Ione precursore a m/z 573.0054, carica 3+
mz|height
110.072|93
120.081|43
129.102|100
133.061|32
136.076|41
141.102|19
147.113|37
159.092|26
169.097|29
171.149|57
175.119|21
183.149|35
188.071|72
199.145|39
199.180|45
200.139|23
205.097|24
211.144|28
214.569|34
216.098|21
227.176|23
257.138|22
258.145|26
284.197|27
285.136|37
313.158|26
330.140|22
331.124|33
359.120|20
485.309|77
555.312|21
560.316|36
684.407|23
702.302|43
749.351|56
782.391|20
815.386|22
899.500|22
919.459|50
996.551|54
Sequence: AKLPPLTPSQAQPLQK
Confidence: fairly confident, 90%
Modified residues: none
Elemental formula: C78H133N21O22
Intensity explained: 24%
From protein: Family with sequence similarity 186, member A (Fam186a, K3W4Q5)
Taxon: Mus musculus
Neutral mass: 1715.994 Da
Order taken from the database: A1-K2, L3-T7, S9-Q10, A11-Q12, P13-Q15
Interpreted peaks:
m/z 129.102: y1-H2O
m/z 147.113: y1
m/z 200.139: b2
m/z 258.145: y2-NH3
m/z 485.309: y4
m/z 684.407: y6
m/z 899.500: y8
m/z 996.551: y9

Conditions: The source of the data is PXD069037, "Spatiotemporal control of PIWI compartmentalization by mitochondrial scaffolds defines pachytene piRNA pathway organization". The biological material was derived from Mus musculus. Conditions of this sample: material: testis; genotype: wild type; time: adult; extract: immunoprecipitate. The peptides come from proteins digested with trypsin. The spectra were recorded on Q Exactive. The peak lists were processed by MaxQuant, which moves fragments of known charge to their 1+ m/z.